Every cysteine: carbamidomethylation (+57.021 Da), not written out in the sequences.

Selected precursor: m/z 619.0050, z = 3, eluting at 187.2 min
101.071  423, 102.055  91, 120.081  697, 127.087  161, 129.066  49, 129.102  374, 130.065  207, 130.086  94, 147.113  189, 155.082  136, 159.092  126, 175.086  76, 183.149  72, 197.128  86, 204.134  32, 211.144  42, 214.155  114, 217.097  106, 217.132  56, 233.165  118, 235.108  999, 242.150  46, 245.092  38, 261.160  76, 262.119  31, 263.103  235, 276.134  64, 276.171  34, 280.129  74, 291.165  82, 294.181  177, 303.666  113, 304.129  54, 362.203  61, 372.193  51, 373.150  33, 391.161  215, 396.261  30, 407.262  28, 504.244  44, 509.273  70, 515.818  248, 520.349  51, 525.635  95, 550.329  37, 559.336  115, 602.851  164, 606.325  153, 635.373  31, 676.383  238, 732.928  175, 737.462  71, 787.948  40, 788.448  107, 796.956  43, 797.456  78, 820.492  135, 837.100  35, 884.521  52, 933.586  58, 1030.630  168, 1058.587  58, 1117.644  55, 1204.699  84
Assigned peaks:
147.113,y1 +K
294.181,y2 +F
407.262,y3 +L
204.134,y3 2+
520.349,y4 +L
635.373,y5 +D
820.492,y7 +GK
1030.630,y9 +PL
515.818,y9 2+
559.336,y10 2+ +S
1204.699,y11 +S
602.851,y11 2+
676.383,y12 2+ +F
732.928,y13 2+ +L
796.956,y14 2+ +Q
263.103,b2 +DF
391.161,b3 +Q
504.244,b4 +L
129.102,y1-H2O
130.086,y1-NH3
276.171,y2-H2O
550.329,y10-H2O 2+
787.948,y14-H2O 2+
788.448,y14-NH3 2+
245.092,b2-H2O
373.150,b3-H2O
235.108,a2
183.149,internal PL-CO
211.144,internal PL
214.155,internal QL-CO
233.165,internal LF-CO
242.150,internal QL
261.160,internal LF
276.134,internal FQ
396.261,internal PLGK
101.071,Imm-Q
120.081,Imm-F
797.456,y14 2+ iso1
Likeliest peptide: DFQLFSSPLGKDLLFK (99%)
Calculated monoisotopic mass: 1853.9927 Da | Matched intensity: 73% | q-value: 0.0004 | Source protein: Serotransferrin (Tf, Q921I1) | Protein positions: 300-315 | Organism: Mus musculus | Neutral mass: 1853.993 Da

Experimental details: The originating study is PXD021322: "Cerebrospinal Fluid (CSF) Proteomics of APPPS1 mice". The sample originates from Mus musculus. Conditions of this sample: material: cerebrospinal fluid; time: adult. The protein sample was treated with trypsin for digestion. How were the spectra acquired? On Q Exactive, using HCD.